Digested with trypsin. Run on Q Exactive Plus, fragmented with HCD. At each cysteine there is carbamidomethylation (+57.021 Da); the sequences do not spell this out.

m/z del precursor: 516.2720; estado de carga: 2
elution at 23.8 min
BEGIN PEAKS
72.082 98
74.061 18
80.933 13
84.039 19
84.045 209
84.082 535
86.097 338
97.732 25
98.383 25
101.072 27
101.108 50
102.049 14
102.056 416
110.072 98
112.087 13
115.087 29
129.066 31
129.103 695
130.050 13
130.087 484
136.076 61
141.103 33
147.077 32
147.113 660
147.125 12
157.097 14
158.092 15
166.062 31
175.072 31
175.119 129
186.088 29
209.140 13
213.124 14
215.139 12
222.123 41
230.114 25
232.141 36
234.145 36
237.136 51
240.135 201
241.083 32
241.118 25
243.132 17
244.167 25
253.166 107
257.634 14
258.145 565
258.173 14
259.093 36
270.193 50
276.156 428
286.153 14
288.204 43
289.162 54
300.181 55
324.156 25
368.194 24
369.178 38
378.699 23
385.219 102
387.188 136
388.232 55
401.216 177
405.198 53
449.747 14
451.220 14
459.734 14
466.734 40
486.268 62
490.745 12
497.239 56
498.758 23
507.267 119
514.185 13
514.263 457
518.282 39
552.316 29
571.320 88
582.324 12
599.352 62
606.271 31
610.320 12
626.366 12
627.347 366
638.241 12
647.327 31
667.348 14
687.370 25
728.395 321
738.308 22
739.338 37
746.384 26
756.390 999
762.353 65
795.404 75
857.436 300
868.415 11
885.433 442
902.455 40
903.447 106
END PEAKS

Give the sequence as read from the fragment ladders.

At charge 2+, a precursor m/z of 516.2720 gives a neutral mass of 1030.529 Da.

Reading from the C-terminal end, the y series starts at water plus a proton (19.018):
y1 147.113: +128.095 = K
y2 276.156: +129.043 = E
y3 405.198: +129.042 = E
y4 518.282: +113.084 = L/I
y5 647.327: +129.045 = E
y6 762.353: +115.026 = D
Interval from the last y ion to the full peptide (MH+): 269.18 = perhaps L/I + R (order unknown)

b series, read from the N-terminus, starting from a proton (1.007):
b2 270.193: +269.186 = perhaps L/I + R (order unknown)
b3 385.219: +115.026 = D
b4 514.263: +129.044 = E
b5 627.347: +113.084 = L/I
b6 756.390: +129.043 = E
b7 885.433: +129.043 = E
From the end of the b ladder to the whole peptide (MH+, less water): 128.09 = K

Together the steps give <269.186>DELEEK, with each open stretch written as its mass. L is written for L/I.

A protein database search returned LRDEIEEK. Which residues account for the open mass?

- LR: calculated 269.185, observed 269.186
Its calculated mass is 1030.529 Da, and the precursor gives 1030.529.

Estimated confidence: 0.99
Fragment annotation:
* 147.113 = y1
* 276.156 = y2
* 405.198 = y3
* 518.282 = y4
* 647.327 = y5
* 762.353 = y6
* 459.734 = y7++
* 270.193 = b2
* 385.219 = b3
* 514.263 = b4
* 257.634 = b4++
* 627.347 = b5
* 756.390 = b6
* 378.699 = b6++
* 885.433 = b7
* 129.103 = y1-H2O
* 130.087 = y1-NH3
* 258.145 = y2-H2O
* 387.188 = y3-H2O
* 451.220 = y7-NH3++
* 253.166 = b2-NH3
* 368.194 = b3-NH3
* 497.239 = b4-NH3
* 610.320 = b5-NH3
* 486.268 = a4
* 599.352 = a5
* 728.395 = a6
* 857.436 = a7
* 507.267 = parent-H2O++
* 215.139 = internal-EI-CO
* 241.083 = internal-EE-H2O
* 243.132 = internal-EI
* 259.093 = internal-EE
* 84.045 = immonium E-H2O
* 84.082 = immonium K-NH3
* 86.097 = immonium L/I
* 101.108 = immonium K
* 102.056 = immonium E
* 112.087 = immonium R-NH3